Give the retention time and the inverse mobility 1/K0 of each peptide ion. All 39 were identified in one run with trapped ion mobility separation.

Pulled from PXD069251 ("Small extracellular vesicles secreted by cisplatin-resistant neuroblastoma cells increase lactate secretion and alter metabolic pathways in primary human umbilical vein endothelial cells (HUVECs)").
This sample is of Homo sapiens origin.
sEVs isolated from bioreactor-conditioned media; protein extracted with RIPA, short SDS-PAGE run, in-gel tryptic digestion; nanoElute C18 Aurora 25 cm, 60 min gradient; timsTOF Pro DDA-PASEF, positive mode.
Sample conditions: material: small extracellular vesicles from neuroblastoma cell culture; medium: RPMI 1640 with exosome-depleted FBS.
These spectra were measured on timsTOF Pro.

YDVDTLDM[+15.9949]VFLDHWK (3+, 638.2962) RT 49.3 min; 1/K0 = 0.889
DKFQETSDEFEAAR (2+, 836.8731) RT 21.2 min; 1/K0 = 1.033
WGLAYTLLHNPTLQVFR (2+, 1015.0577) RT 51.6 min; 1/K0 = 1.260
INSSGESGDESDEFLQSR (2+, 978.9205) RT 23.3 min; 1/K0 = 1.091
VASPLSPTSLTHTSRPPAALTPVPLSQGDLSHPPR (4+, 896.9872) RT 36.1 min; 1/K0 = 1.144
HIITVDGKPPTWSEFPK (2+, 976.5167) RT 31.0 min; 1/K0 = 1.164
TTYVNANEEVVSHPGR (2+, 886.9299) RT 17.3 min; 1/K0 = 1.111
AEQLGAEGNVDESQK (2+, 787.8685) RT 13.6 min; 1/K0 = 1.025
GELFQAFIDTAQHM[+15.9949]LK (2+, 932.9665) RT 46.9 min; 1/K0 = 1.200
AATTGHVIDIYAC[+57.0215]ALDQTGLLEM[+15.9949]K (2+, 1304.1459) RT 45.9 min; 1/K0 = 1.316
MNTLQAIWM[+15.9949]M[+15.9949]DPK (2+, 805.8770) RT 38.1 min; 1/K0 = 1.081
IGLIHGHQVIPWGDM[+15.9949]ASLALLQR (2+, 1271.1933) RT 43.3 min; 1/K0 = 1.316
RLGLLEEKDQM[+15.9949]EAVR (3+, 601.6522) RT 18.3 min; 1/K0 = 0.898
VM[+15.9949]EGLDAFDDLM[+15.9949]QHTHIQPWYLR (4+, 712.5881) RT 44.5 min; 1/K0 = 0.924
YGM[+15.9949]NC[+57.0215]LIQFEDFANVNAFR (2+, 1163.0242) RT 51.5 min; 1/K0 = 1.242
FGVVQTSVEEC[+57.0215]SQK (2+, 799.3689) RT 22.4 min; 1/K0 = 1.064
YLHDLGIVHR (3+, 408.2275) RT 18.8 min; 1/K0 = 0.751
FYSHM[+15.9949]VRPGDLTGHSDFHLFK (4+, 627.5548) RT 28.5 min; 1/K0 = 0.927
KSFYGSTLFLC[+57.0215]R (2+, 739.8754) RT 32.4 min; 1/K0 = 1.020
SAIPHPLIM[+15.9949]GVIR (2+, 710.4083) RT 30.5 min; 1/K0 = 1.002
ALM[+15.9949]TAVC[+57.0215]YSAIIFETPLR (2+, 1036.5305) RT 51.7 min; 1/K0 = 1.290
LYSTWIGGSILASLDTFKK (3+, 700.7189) RT 54.8 min; 1/K0 = 0.997
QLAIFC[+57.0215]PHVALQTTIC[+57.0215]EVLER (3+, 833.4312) RT 53.5 min; 1/K0 = 0.964
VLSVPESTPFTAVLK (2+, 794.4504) RT 45.0 min; 1/K0 = 1.066
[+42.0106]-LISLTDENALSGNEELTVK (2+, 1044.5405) RT 48.0 min; 1/K0 = 1.211
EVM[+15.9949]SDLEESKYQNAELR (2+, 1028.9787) RT 20.8 min; 1/K0 = 1.190
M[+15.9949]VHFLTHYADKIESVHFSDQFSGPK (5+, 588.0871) RT 33.4 min; 1/K0 = 0.908
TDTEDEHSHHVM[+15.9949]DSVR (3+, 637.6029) RT 7.6 min; 1/K0 = 0.897
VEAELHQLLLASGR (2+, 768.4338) RT 32.0 min; 1/K0 = 1.051
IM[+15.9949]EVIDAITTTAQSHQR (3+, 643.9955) RT 29.5 min; 1/K0 = 0.951
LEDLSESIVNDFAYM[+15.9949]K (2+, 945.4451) RT 44.6 min; 1/K0 = 1.149
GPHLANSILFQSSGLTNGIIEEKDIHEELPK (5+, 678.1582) RT 41.2 min; 1/K0 = 0.984
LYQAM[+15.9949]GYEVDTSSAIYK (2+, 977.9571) RT 29.9 min; 1/K0 = 1.157
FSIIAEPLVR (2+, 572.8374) RT 40.4 min; 1/K0 = 0.887
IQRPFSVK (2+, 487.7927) RT 13.7 min; 1/K0 = 0.831
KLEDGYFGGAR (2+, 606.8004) RT 17.3 min; 1/K0 = 0.911
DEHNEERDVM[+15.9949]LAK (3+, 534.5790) RT 10.9 min; 1/K0 = 0.823
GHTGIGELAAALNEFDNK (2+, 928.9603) RT 42.8 min; 1/K0 = 1.124
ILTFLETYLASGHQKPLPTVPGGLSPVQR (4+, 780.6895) RT 47.8 min; 1/K0 = 1.071